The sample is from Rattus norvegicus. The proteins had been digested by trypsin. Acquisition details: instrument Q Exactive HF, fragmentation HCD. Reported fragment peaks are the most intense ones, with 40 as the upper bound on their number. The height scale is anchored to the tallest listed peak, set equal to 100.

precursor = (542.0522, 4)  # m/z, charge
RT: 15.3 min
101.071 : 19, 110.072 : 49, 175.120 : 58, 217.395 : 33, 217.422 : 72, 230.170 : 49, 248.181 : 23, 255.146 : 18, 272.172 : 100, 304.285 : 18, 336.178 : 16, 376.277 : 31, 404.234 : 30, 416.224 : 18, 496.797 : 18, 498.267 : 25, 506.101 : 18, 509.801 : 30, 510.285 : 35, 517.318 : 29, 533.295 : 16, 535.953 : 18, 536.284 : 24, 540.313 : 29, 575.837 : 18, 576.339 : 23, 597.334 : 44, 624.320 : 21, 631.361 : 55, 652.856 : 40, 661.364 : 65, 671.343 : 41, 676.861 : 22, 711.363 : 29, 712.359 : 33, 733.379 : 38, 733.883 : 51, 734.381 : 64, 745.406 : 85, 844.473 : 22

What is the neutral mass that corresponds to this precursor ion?
Result 2164.180 Da; calc: (m/z − 1.00728) × 4.

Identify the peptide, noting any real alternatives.
[+229.1629]-SSINNVQNSHK[+229.1629]PEPR (confidence 0.99)

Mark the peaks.
272.172: y2; 745.406: b5; 661.364: y9^2+; 175.120: y1; 631.361: b4; 110.072: imm H; 230.170: whole tag; 597.334: y8^2+; 652.856: y9-17^2+; 404.234: b2; 540.313: y7^2+; 517.318: b3; 498.267: y4; 844.473: b6; 101.071: imm Q; 255.146: y2-17; 496.797: y6^2+